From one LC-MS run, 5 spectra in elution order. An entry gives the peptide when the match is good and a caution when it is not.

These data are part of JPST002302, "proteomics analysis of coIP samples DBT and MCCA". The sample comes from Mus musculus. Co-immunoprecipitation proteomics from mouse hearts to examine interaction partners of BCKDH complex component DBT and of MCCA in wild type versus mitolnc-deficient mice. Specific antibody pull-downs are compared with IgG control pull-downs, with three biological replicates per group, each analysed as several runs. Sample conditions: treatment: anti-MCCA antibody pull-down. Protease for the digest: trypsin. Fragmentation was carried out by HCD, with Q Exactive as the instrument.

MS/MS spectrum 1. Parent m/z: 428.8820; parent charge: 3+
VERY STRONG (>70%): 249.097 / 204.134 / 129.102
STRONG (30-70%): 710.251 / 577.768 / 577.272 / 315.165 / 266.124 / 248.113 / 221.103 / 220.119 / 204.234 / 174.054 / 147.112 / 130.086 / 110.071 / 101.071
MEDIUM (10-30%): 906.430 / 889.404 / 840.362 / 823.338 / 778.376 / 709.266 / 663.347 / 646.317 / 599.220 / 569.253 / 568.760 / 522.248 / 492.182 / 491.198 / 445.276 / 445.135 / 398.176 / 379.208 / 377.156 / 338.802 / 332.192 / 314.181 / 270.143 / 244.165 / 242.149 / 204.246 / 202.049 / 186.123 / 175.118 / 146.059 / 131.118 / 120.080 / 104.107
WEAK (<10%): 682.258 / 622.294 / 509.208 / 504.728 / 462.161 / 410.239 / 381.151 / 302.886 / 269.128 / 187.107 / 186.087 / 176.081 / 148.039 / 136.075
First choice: not identified

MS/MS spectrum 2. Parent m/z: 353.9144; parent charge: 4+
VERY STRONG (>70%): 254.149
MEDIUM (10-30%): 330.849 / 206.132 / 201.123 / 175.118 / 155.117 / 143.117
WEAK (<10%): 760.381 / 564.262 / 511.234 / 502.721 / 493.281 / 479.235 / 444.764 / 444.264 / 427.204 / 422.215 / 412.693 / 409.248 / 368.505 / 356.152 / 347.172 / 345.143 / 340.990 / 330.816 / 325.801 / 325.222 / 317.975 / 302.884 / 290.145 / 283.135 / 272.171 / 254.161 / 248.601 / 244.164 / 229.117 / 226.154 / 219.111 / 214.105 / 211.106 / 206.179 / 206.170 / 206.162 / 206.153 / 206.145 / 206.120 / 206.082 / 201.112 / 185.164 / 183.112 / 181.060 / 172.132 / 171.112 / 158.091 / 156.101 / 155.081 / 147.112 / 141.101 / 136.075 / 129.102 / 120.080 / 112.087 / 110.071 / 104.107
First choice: DIVNM[+15.9949]LM[+15.9949]HHDR, 99%
Ions assigned: 110.071 -> imm H | 112.087 -> imm R-NH3 | 158.091 -> y1-NH3 | 175.118 -> y1 | 201.123 -> a2 | 211.106 -> b2-H2O | 214.105 -> y3^2 | 229.117 -> b2 | 290.145 -> y2 | 356.152 -> y5^2 | 412.693 -> y6^2 | 427.204 -> y3 | 564.262 -> y4 | 760.381 -> y6-CH4SO

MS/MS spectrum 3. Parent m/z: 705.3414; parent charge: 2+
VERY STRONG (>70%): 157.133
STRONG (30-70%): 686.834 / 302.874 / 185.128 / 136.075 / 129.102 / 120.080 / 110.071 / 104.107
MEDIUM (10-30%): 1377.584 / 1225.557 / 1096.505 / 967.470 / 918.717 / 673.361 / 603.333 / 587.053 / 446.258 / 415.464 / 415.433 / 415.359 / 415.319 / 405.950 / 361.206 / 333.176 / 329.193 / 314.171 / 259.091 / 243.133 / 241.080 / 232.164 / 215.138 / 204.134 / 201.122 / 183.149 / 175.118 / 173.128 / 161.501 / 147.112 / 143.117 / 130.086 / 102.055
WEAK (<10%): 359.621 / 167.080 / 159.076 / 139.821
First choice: LAEM[+15.9949]DRDLM[+15.9949]VGK, 50%
Ions assigned: 102.055 -> imm E | 129.102 -> y1-H2O | 130.086 -> y1-NH3 | 147.112 -> y1 | 157.133 -> a2 | 185.128 -> b2 | 204.134 -> y2 | 314.171 -> b3 | 1096.505 -> y9 | 1225.557 -> y10

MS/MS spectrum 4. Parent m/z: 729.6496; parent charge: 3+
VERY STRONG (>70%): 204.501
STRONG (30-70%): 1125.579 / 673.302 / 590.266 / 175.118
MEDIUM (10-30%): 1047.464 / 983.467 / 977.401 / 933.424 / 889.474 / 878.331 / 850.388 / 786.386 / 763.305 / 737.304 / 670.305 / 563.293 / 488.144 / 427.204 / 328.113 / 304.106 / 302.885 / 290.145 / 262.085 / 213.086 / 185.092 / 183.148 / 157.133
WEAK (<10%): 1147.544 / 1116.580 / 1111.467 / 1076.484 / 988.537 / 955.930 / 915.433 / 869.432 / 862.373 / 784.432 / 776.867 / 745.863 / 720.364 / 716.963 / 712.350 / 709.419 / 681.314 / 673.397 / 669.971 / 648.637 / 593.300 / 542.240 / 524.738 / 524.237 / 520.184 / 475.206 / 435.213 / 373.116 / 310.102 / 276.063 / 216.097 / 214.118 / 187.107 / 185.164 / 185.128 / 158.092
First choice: DPDC[+57.0215]FKDVVNM[+15.9949]LM[+15.9949]YHDR, 99%
Ions assigned: 158.092 -> y1-NH3 | 175.118 -> y1 | 185.092 -> a2 | 213.086 -> b2 | 290.145 -> y2 | 310.102 -> b3-H2O | 328.113 -> b3 | 373.116 -> PDC[+57.0215] internal | 427.204 -> y3 | 488.144 -> b4 | 520.184 -> PDC[+57.0215]F internal | 590.266 -> y4 | 673.302 -> y5-CH4SO | 737.304 -> y5 | 763.305 -> b6 | 776.867 -> y12^2 | 786.386 -> y6-CH4SO | 850.388 -> y6 | 878.331 -> b7 | 933.424 -> y7-CH4SO | 977.401 -> b8 | 1047.464 -> y8-CH4SO | 1111.467 -> y8

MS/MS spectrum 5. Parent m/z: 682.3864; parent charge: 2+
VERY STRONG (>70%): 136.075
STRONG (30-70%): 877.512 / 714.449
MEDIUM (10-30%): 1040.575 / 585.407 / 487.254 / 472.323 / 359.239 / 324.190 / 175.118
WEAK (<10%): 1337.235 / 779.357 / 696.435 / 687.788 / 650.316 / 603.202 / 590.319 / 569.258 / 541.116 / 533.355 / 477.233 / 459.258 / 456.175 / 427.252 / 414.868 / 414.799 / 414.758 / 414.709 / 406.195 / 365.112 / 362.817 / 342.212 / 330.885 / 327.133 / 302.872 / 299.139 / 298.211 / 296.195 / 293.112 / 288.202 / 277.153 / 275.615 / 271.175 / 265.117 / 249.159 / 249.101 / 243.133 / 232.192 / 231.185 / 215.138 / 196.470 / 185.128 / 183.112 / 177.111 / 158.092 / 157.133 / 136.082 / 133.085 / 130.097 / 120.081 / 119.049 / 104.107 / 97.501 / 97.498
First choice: [-17.0265]-QVLYYELLAIR, 99%
Ions assigned: 136.075 -> imm Y | 157.133 -> LA-CO internal | 158.092 -> y1-NH3 | 175.118 -> y1 | 183.112 -> a2 | 185.128 -> LA internal | 215.138 -> EL-CO internal | 243.133 -> EL internal | 249.159 -> LY-CO internal | 265.117 -> YE-CO internal | 271.175 -> y2-NH3 | 277.153 -> LY internal | 288.202 -> y2 | 293.112 -> YE internal | 296.195 -> a3 | 298.211 -> LLA internal | 299.139 -> YY-CO internal | 324.190 -> b3 | 327.133 -> YY internal | 342.212 -> y3-NH3 | 359.239 -> y3 | 406.195 -> YEL internal | 427.252 -> ELLA internal | 456.175 -> YYE internal | 459.258 -> a4 | 472.323 -> y4 | 487.254 -> b4 | 569.258 -> LYYE internal | 585.407 -> y5 | 650.316 -> b5 | 696.435 -> y6-H2O | 714.449 -> y6 | 779.357 -> b6 | 877.512 -> y7 | 1040.575 -> y8